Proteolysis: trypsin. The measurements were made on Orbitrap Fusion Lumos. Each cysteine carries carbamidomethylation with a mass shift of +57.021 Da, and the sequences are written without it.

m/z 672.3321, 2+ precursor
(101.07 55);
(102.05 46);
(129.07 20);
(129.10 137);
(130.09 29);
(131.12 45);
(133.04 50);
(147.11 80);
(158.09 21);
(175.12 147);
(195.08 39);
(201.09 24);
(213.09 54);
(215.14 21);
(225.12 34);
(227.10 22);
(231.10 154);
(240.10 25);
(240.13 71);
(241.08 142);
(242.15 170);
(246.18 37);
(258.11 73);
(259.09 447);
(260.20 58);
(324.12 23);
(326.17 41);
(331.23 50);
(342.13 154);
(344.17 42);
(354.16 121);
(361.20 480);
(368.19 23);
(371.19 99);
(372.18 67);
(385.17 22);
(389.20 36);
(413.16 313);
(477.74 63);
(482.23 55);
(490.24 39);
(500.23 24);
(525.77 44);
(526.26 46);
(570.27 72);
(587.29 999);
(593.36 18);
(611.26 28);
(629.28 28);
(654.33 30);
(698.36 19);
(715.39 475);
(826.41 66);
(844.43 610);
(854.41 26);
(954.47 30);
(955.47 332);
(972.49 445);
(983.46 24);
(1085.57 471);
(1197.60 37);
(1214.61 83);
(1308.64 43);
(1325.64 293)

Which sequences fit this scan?
EELQEKPEWR
Match confidence: near certain, 99%

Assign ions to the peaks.
mz,ion
101.07,Q immonium
102.05,a1
158.09,y1-17
175.12,y1
227.10,int. PE
231.10,a2
240.10,int. QE-18
241.08,b2-18
242.15,int. LQ
258.11,int. QE
259.09,b2
344.17,y2-17
354.16,b3-18
361.20,y2
371.19,int. ELQ
372.18,b3
477.74,y7-18(2+)
482.23,b4-18
490.24,y3
500.23,b4
570.27,y4-17
587.29,y4
611.26,b5-18
629.28,b5
698.36,y5-17
715.39,y5
826.41,y6-18
844.43,y6
954.47,y7-18
955.47,y7-17
972.49,y7
983.46,b8
1085.57,y8
1214.61,y9

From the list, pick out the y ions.
y1, y2, y3, y4, y5, y6, y7, y8 and y9.